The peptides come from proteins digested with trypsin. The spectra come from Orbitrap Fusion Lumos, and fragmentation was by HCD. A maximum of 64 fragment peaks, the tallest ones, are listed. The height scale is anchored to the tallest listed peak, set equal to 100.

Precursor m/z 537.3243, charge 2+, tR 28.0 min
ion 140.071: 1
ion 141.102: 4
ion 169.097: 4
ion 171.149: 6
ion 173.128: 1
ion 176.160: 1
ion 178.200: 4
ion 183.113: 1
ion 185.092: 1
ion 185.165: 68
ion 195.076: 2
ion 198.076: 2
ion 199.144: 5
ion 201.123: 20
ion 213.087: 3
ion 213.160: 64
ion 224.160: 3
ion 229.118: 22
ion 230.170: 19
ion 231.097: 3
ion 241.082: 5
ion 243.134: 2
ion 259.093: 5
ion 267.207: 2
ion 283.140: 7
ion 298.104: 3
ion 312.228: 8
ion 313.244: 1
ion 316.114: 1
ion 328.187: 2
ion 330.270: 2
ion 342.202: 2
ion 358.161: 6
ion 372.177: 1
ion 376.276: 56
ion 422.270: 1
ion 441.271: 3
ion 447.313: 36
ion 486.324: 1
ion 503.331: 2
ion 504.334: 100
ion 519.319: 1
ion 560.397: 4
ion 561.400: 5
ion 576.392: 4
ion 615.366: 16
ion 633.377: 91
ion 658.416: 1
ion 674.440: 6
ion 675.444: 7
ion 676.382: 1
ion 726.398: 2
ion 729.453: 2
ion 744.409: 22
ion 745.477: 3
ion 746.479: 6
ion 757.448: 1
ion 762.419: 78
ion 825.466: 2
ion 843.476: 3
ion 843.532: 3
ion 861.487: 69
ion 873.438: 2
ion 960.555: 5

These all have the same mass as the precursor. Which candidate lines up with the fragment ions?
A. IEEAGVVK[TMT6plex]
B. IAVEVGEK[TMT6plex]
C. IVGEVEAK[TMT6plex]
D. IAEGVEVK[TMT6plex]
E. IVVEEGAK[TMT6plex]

E

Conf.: confident
Assignments: 171.15 [internal VV-CO], 185.17 [a2], 199.14 [internal VV], 201.12 [internal VE-CO], 213.16 [b2], 229.12 [internal VE], 230.17 [whole tag], 231.10 [internal EE-CO], 241.08 [internal EE-H2O], 259.09 [internal EE], 298.10 [internal EEG-H2O], 312.23 [b3], 316.11 [internal EEG], 328.19 [internal VVE], 358.16 [internal VEE], 376.28 [y1], 441.27 [b4], 447.31 [y2], 486.32 [y3-H2O], 504.33 [y3], 615.37 [y4-H2O], 633.38 [y4], 744.41 [y5-H2O], 762.42 [y5], 843.48 [y6-H2O], 861.49 [y6], 960.56 [y7]